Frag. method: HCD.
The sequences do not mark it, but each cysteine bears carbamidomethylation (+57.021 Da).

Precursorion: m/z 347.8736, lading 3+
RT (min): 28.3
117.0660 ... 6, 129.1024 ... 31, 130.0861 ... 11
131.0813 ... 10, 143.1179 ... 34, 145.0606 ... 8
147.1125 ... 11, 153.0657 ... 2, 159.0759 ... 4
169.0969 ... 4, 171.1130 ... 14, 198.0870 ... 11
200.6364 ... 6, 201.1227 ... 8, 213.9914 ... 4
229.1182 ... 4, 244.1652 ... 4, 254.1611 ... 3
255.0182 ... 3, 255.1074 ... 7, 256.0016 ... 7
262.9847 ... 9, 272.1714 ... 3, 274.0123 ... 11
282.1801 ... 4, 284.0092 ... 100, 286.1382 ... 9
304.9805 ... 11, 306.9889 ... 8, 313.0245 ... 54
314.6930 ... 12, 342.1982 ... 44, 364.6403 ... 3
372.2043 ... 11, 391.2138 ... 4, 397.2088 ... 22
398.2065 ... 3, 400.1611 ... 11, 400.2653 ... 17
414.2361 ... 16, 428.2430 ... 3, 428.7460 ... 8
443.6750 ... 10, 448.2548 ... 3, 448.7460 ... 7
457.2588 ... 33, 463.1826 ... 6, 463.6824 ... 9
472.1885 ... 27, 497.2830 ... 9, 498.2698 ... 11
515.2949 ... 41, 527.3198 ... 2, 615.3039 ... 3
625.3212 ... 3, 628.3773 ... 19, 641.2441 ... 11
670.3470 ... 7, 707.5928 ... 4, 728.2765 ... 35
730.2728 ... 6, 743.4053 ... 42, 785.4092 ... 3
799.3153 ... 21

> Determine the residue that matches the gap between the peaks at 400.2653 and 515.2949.
The separation is 115.0296, consistent with aspartate (D) at residue mass 115.0269.

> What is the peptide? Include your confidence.
#1 KGLDLDRPK	99%

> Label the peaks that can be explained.
147.1125 = y1 | 244.1652 = y2 | 400.2653 = y3 | 200.6364 = y3²⁺ | 515.2949 = y4 | 628.3773 = y5 | 314.6930 = y5²⁺ | 743.4053 = y6 | 372.2043 = y6²⁺ | 428.7460 = y7²⁺ | 457.2588 = y8²⁺ | 414.2361 = b4 | 527.3198 = b5 | 448.2548 = b8²⁺ | 129.1024 = y1-H2O | 130.0861 = y1-NH3 | 497.2830 = y4-H2O | 498.2698 = y4-NH3 | 448.7460 = y8-NH3²⁺ | 169.0969 = b2-NH3 | 282.1801 = b3-NH3 | 397.2088 = b4-NH3 | 625.3212 = b6-NH3 | 391.2138 = b7-NH3²⁺ | 342.1982 = prec-NH3³⁺ | 286.1382 = internal-GLD

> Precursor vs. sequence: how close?
The error is +1.1 ppm, given a calculated m/z of 347.8732.